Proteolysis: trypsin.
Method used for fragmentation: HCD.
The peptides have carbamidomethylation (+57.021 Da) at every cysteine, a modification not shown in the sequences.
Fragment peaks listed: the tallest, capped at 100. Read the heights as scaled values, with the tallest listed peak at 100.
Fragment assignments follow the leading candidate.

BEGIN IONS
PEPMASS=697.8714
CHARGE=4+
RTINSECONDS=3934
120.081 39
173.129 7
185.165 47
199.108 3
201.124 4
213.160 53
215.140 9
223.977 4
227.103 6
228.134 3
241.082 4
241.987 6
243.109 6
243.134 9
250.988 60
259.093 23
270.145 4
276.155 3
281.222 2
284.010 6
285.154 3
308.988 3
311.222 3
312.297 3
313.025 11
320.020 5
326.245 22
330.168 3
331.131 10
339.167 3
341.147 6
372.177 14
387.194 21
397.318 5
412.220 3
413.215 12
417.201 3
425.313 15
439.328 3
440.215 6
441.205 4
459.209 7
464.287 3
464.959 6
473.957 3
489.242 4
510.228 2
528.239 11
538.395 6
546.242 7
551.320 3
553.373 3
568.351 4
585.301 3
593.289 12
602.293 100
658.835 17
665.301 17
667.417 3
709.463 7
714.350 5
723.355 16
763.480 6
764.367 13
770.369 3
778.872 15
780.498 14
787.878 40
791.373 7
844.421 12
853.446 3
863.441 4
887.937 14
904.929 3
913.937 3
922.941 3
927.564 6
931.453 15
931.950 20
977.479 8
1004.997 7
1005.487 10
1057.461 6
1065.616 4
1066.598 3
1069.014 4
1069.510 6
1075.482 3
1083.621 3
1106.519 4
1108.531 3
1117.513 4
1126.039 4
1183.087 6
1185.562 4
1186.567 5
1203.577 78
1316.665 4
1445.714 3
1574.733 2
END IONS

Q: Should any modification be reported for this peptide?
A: None.

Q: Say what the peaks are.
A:
120.081	imm. F
173.129	internal SI-CO
185.165	a2
199.108	internal PE-CO
201.124	internal SI
213.160	b2
215.140	internal IE-CO
227.103	internal PE
228.134	internal LN
241.082	internal EE-H2O
243.109	internal NGA
243.134	internal IE
259.093	internal EE
276.155	y2
285.154	internal LNG
326.245	b3
330.168	internal SIE
341.147	internal PEN
372.177	internal IEE
397.318	a4
413.215	y3
417.201	internal SSIE
425.313	b4
439.328	internal LIVL
440.215	internal PENV
459.209	internal SIEE
489.242	y8++
510.228	y4-H2O
528.239	y4
538.395	b5
593.289	y10-H2O++
602.293	y10++
658.835	y11++
665.301	y5
709.463	b7
714.350	y12-H2O++
723.355	y12++
763.480	b8-NH3
764.367	y6
778.872	y13-H2O++
780.498	b8
787.878	y13++
844.421	y14++
863.441	y7
887.937	y15++
922.941	y16-NH3++
927.564	b9
931.453	y16++
931.950	y16++ isotope
977.479	y8
1069.014	y19++
1069.510	y19++ isotope
1083.621	b11-H2O
1106.519	y9
1117.513	y20-NH3++
1126.039	y20++
1185.562	y10-H2O
1186.567	y10-H2O isotope
1203.577	y10
1316.665	y11
1445.714	y12
1574.733	y13

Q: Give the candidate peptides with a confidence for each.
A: VLIVLNGAFSSIEEIPENVVHDHEK, probability 0.99

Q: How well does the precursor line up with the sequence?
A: The m/z calculates to 697.8684, so the error is +4.4 ppm.